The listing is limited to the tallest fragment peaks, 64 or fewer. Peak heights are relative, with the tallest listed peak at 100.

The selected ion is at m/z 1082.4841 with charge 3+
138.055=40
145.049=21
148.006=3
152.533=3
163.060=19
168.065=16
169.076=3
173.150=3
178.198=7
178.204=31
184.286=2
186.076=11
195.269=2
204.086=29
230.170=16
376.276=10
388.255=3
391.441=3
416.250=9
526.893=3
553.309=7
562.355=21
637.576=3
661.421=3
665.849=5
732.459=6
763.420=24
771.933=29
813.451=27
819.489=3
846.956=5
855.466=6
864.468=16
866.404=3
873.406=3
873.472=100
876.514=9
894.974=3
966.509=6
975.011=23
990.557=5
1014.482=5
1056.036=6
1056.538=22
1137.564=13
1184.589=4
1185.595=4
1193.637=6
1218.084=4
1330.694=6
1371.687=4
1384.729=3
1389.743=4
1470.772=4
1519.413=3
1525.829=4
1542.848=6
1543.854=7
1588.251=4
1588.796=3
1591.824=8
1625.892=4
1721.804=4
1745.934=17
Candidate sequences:
1. [+229.1629]-WHN[+1702.5813]GSAVWK[+229.1629]	90%
Modified residues: a TMT 6/10/11-plex tag on the N-terminus, an N-glycan of composition HexNAc2Hex8 on N3 and a TMT 6/10/11-plex tag on K9 | Calculated mass: 3244.4322 Da | Error: -0.5 ppm | Share of listed intensity explained: 55% | Backbone bonds with an ion: 8 of 8 | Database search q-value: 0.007 | Observed mass: 3244.430 Da | Order not shown by the fragments: none
Annotated peaks: 138.055 HexNAc fragment oxonium, 168.065 HexNAc-2H2O oxonium, 186.076 HexNAc-H2O oxonium, 204.086 HexNAc oxonium, 230.170 cleaved tag, 376.276 y1, 388.255 a1, 416.250 b1, 553.309 b2, 562.355 y2, 661.421 y3, 732.459 y4, 771.933 Y0^2, 819.489 y5, 873.472 Y1^2, 876.514 y6, 975.011 Y2^2, 990.557 y7, 1056.036 Y3^2, 1218.084 Y5^2, 1542.848 Y0, 1543.854 Y0 13C, 1745.934 Y1

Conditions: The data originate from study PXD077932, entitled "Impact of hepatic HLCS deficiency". Biological source: Mus musculus. The sample: run type: fraction series; material: liver; genotype: Hlcs floxed; time: 24 h fasted; tmt mix: eGFP-injected control and iCre-injected Hlcs liver knockout; fraction: 9. The sample was digested using trypsin. Instrument used: Orbitrap Fusion Lumos. Fragmentation used: HCD.